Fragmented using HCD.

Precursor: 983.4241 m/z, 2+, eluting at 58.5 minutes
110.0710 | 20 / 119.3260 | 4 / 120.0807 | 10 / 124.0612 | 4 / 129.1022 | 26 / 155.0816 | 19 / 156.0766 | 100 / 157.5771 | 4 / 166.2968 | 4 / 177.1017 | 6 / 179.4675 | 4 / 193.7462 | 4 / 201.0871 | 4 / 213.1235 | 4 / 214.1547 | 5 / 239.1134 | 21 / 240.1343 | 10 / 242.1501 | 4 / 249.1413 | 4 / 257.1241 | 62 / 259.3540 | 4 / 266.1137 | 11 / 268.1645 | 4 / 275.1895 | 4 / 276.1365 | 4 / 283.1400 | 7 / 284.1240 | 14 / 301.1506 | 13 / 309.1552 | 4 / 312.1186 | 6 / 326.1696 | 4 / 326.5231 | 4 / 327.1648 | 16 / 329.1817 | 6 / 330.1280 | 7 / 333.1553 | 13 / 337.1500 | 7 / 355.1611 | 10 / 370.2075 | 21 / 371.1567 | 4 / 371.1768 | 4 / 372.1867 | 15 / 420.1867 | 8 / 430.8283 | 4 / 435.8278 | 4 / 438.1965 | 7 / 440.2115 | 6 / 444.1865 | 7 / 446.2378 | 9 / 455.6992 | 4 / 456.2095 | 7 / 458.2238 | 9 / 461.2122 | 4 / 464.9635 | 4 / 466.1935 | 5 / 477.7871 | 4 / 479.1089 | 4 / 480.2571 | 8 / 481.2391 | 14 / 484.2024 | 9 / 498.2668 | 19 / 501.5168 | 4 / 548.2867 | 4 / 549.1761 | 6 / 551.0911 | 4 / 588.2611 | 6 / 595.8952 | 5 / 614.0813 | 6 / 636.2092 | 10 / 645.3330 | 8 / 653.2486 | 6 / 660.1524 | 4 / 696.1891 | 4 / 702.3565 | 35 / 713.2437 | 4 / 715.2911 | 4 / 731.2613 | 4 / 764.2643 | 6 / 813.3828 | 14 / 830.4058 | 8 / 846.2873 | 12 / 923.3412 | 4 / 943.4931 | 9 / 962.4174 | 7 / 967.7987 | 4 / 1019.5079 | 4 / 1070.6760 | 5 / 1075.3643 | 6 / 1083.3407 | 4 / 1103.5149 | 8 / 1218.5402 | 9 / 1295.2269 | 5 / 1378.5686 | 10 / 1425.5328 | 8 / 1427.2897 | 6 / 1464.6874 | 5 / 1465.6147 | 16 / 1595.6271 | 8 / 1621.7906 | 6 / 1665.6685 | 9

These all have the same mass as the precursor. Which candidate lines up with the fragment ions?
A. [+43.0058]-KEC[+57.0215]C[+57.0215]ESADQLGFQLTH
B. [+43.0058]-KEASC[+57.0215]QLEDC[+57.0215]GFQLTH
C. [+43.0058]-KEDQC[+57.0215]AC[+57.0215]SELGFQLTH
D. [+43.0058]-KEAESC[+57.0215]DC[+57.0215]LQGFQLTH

Answer: D
b and y ion matches: 9 for A, 9 for B, 8 for C and 16 for D.

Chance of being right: 99%
Peak assignments:
immonium H	110.0710
immonium F	120.0807
y1	156.0766
internal EA	201.0871
internal LQ-CO	214.1547
y2-H2O	239.1134
internal LQ	242.1501
y2	257.1241
b2-H2O	283.1400
b2-NH3	284.1240
b2	301.1506
internal EAE-H2O	312.1186
internal EAE	330.1280
internal QGF	333.1553
b3-NH3	355.1611
y3	370.2075
b3	372.1867
internal LQGF	446.2378
internal QGFQ	461.2122
y4-H2O	480.2571
y4-NH3	481.2391
b4-NH3	484.2024
y4	498.2668
internal C[+57.0215]DC[+57.0215]L	549.1761
b5	588.2611
y5	645.3330
y6	702.3565
b6-NH3	731.2613
y7-NH3	813.3828
y7	830.4058
b7-NH3	846.2873
y8	943.4931
y9	1103.5149
y10	1218.5402
y11	1378.5686
y12	1465.6147
y14	1665.6685